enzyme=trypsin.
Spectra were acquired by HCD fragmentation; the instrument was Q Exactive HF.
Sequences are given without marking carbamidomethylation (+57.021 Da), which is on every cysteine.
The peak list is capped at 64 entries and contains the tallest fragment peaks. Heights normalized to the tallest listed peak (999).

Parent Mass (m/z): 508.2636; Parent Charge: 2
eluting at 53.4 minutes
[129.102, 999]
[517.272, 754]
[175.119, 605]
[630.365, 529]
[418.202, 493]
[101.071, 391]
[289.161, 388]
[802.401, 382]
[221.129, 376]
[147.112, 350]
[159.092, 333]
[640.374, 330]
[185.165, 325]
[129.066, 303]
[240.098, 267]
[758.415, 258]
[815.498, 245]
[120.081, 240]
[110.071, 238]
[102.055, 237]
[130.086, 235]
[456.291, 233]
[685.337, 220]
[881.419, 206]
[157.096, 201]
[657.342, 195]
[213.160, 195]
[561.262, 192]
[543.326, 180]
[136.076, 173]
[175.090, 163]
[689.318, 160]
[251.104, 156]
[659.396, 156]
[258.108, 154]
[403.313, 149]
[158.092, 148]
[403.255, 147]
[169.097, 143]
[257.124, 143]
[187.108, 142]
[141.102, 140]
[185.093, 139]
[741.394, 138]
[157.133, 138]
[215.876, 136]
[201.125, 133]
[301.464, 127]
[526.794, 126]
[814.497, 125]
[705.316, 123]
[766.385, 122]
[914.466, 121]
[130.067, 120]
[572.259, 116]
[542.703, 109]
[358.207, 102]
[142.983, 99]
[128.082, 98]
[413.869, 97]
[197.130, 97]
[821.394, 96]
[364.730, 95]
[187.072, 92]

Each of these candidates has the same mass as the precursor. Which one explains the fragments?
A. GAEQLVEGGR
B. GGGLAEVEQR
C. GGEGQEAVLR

GAEQLVEGGR, listed as A.

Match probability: 0.99
Marked peaks: 175.119 is y1 | 289.161 is y3 | 418.202 is y4 | 517.272 is y5 | 758.415 is y7 | 129.066 is b2 | 258.108 is b3 | 158.092 is y1-NH3 | 741.394 is y7-NH3 | 240.098 is b3-H2O | 101.071 is a2 | 102.055 is immonium E